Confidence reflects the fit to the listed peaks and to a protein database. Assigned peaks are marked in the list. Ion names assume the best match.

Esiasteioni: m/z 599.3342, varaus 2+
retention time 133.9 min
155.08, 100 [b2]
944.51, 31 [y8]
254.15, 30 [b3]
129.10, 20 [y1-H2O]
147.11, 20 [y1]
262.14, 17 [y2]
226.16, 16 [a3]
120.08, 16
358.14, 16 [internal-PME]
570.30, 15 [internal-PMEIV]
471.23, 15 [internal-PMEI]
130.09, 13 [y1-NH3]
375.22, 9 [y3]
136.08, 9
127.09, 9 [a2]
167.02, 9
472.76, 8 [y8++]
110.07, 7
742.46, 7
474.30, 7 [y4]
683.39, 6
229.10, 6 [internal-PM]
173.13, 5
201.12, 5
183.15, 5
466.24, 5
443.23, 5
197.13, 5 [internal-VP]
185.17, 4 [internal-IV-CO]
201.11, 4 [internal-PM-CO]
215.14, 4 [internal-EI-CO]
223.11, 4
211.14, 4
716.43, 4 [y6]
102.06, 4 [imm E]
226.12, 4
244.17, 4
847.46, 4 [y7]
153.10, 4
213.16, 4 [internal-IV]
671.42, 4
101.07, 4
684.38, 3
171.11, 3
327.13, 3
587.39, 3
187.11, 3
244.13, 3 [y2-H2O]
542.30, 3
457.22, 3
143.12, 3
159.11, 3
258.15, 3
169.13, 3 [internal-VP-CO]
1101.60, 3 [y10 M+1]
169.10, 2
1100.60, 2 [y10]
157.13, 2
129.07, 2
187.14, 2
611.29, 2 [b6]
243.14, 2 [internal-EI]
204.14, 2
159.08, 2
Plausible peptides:
1) PGVPMEIVLN(+0.98)K (prob. 99%)
Molecular formula: C54H92N12O16S | Monoisotopic mass: 1196.6475 Da | Precursor error: +5.3 ppm | Matched intensity: 71% | Cleavages seen: 10 of 10 | Protein's organism: Homo sapiens

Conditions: The sample originates from Homo sapiens. Conditions of this sample: method: Q Exactive, LC-MS/MS. The peptides result from digestion with trypsin. The technique used to fragment the peptides was HCD.